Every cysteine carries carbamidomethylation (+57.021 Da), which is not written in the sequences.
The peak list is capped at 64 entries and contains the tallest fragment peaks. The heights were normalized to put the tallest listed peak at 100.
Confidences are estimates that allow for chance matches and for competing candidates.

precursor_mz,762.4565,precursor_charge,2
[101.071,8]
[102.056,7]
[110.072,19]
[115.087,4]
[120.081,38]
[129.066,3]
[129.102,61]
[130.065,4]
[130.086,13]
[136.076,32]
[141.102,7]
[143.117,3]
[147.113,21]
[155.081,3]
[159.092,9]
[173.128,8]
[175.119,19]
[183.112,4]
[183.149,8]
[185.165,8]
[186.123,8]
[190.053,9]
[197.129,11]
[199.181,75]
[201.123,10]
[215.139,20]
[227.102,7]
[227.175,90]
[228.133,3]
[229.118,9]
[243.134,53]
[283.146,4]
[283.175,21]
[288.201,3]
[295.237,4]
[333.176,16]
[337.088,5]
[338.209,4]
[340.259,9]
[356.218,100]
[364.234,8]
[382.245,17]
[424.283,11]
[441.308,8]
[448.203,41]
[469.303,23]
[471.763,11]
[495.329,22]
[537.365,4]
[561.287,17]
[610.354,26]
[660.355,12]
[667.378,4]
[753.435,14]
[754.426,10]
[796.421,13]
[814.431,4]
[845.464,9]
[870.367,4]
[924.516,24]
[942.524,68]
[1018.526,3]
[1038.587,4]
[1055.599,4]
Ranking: {"LLELLPGKVLN(deam)GEK": "secure"}
Calculated monoisotopic mass: 1522.8970 Da
Error: +0.9 ppm
Intensity explained: 72%
Cleavages seen: 10 of 13
Protein match: Cleavage and polyadenylation specificity factor subunit 7 (CPSF7, Q8N684)
Neutral mass: 1522.898 Da
Annotation: 102.056 immonium E | 129.102 y1-H2O | 130.086 y1-NH3 | 147.113 y1 | 155.081 int PG | 186.123 int GK | 199.181 a2 | 201.123 int LN(deam)-CO | 215.139 int LE-CO | 227.175 b2 | 229.118 int LN(deam) | 243.134 int LE | 283.175 int PGK | 333.176 y3 | 338.209 b3-H2O | 356.218 b3 | 382.245 int PGKV | 441.308 a4 | 448.203 y4 | 469.303 b4 | 471.763 y9²⁺ | 495.329 int PGKVL | 561.287 y5 | 610.354 int PGKVLN(deam) | 660.355 y6 | 845.464 y8 | 924.516 y9-H2O | 942.524 y9 | 1038.587 y10-NH3 | 1055.599 y10

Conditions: Sample: Homo sapiens. Conditions of this sample: material: primary fibroblasts; treatment: untreated control; extract: nuclear protein fraction; method: LC-MS/MS Q Exactive, data-dependent, label-free. Protease: trypsin. Tandem mass spectra were obtained by HCD.